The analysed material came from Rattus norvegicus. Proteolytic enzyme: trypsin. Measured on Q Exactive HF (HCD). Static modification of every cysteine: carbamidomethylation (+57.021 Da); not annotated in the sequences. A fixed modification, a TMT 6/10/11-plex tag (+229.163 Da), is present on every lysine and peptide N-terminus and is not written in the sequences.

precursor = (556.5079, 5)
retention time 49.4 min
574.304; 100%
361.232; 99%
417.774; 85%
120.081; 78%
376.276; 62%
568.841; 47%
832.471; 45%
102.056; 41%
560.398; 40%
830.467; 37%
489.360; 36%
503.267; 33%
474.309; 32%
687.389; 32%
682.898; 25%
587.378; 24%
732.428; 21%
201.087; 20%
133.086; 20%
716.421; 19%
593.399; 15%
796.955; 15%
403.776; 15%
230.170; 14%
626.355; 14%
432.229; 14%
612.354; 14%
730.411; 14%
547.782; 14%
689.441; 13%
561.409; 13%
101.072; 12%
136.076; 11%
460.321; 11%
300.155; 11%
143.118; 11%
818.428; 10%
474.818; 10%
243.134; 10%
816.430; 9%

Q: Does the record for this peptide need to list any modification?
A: None.

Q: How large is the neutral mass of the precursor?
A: 2777.503 Da; that is (m/z − 1.00728) times 5.

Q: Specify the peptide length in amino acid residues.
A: Length: 21 residues.

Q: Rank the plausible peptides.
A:
  SDAALEEAVAEVLDHRPIEQK 0.99

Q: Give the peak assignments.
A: 376.276 = y1 +K, 568.841 = y7²⁺, 626.355 = y8²⁺ +D, 682.898 = y9²⁺ +L, 732.428 = y10²⁺ +V, 796.955 = y11²⁺ +E, 832.471 = y12²⁺ +A, 432.229 = b2 +SD, 503.267 = b3 +A, 574.304 = b4 +A, 687.389 = b5 +L, 816.430 = b6 +E, 300.155 = internal EAV, 101.072 = Q immonium, 102.056 = E immonium, 230.170 = whole tag